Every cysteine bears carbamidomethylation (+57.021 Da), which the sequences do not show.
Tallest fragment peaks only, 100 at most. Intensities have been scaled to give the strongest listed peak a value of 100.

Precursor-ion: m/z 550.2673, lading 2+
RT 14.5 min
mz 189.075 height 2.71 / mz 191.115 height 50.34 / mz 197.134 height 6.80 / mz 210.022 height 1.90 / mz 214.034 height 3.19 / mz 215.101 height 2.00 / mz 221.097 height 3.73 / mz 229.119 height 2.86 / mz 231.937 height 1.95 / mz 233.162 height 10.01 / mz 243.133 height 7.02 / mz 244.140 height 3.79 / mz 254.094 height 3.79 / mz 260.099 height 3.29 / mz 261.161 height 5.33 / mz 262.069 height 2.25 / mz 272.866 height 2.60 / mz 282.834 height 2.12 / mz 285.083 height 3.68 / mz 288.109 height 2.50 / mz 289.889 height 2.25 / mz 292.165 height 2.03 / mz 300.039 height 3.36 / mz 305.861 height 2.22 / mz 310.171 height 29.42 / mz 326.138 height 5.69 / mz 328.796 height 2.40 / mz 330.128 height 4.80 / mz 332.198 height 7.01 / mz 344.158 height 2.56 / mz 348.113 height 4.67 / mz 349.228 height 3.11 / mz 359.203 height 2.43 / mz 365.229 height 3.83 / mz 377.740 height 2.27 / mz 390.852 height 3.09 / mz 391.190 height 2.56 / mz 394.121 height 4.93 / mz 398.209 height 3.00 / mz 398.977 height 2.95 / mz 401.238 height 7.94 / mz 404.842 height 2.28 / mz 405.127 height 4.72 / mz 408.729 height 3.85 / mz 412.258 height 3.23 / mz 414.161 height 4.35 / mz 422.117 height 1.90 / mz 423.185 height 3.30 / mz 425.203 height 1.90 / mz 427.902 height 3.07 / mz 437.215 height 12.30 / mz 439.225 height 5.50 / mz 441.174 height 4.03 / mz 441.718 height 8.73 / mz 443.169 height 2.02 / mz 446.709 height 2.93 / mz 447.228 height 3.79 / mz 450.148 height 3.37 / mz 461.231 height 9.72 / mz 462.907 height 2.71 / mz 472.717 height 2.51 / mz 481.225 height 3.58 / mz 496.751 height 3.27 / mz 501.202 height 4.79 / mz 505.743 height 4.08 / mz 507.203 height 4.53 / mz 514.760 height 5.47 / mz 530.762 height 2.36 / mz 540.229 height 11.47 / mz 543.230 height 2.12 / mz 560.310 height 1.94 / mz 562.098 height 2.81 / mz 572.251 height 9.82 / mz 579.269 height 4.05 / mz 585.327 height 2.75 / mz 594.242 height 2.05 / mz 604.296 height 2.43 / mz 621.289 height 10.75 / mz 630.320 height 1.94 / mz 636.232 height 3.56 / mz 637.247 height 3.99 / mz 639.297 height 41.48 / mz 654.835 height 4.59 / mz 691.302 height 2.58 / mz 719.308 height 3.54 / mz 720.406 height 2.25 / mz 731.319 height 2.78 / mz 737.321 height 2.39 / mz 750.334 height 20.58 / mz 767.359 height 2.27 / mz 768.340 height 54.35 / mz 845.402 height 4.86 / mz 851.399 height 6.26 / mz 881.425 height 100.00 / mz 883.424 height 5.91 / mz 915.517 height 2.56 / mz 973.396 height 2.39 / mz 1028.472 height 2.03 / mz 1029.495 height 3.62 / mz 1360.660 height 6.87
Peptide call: AFLEVDDYK (secure, 99%)
Theoretical neutral mass: 1098.5233 Da; Error: -3.0 ppm; Share of listed intensity explained: 56%; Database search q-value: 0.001; Protein: Bifunctional short chain isoprenyl diphosphate synthase (ids, Q9HSA8); Residues: 123-131; Taxon: Halobacterium salinarum; Order not fixed by the main ion series: Y8-K9
Annotated peaks: y2 at 310.17 | y3 at 425.20 | y4 at 540.23 | y5 at 639.30 | y6 at 768.34 | y7 at 881.43 | y8++ at 514.76 | b3 at 332.20 | b4 at 461.23 | b5 at 560.31 | y2-H2O at 292.17 | y5-H2O at 621.29 | y6-H2O at 750.33 | y8-H2O++ at 505.74 | a2 at 191.12 | internal-VD at 215.10 | internal-EV at 229.12 | internal-LE at 243.13 | internal-FL at 261.16 | internal-VDD at 330.13 | internal-DDY at 394.12

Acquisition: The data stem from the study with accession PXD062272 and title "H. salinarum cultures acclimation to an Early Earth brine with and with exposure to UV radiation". Material from Halobacterium salinarum NRC-1 was analysed. The digest was prepared with trypsin. Instrument used: maXis.